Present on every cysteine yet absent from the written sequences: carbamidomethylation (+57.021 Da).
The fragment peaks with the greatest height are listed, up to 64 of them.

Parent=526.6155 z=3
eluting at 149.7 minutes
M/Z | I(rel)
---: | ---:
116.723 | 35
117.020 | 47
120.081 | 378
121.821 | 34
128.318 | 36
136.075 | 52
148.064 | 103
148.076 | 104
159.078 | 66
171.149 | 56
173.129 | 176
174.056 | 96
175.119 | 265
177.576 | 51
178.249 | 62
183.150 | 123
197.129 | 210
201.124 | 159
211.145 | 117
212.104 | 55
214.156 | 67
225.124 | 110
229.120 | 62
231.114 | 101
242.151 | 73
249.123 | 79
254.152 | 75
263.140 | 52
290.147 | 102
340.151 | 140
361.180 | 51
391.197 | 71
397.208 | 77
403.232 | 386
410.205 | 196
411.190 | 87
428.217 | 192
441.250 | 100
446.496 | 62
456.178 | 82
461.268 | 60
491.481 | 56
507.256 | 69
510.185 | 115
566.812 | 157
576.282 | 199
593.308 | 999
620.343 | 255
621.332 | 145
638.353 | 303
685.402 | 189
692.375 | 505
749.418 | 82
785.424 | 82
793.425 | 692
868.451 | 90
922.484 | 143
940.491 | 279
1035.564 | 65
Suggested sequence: QLDAPLFTVW(kyn)LDR
ID confidence: 90%
PTMs: oxidation to kynurenine on W10 | Molecular formula: C73H112N18O21 | Precursor mass error: -0.2 ppm | Intensity explained: 78% | Bonds covered: 9 of 12 | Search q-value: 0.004 | Neutral mass: 1576.825 Da
Interpreted peaks: 120.081 immonium F, 173.129 internal-TV-CO, 175.119 y1, 183.150 internal-PL-CO, 201.124 internal-TV, 211.145 internal-PL, 214.156 a2, 225.124 b2-NH3, 229.120 internal-LD, 231.114 internal-FT-H2O, 242.151 b2, 249.123 internal-FT, 290.147 y2, 340.151 b3-NH3, 391.197 internal-TVW(kyn), 397.208 internal-LDAP, 403.232 y3, 410.205 b4-H2O, 411.190 b4-NH3, 428.217 b4, 507.256 b5-H2O, 566.812 y9-H2O^2, 576.282 y4-NH3, 593.308 y4, 620.343 b6-H2O, 621.332 b6-NH3, 638.353 b6, 692.375 y5, 785.424 b7, 793.425 y6, 868.451 b8-H2O, 922.484 y7-H2O, 940.491 y7, 1035.564 y8-H2O

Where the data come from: The specimen is from Caenorhabditis elegans. Recorded for this sample: material: whole body; genotype: wild type; treatment: Escherichia coli OP50 (control); time: 12 h post L4 (young adult); medium: peptone-free medium plates. Digested with trypsin. Instrument: Orbitrap Fusion Lumos, HCD.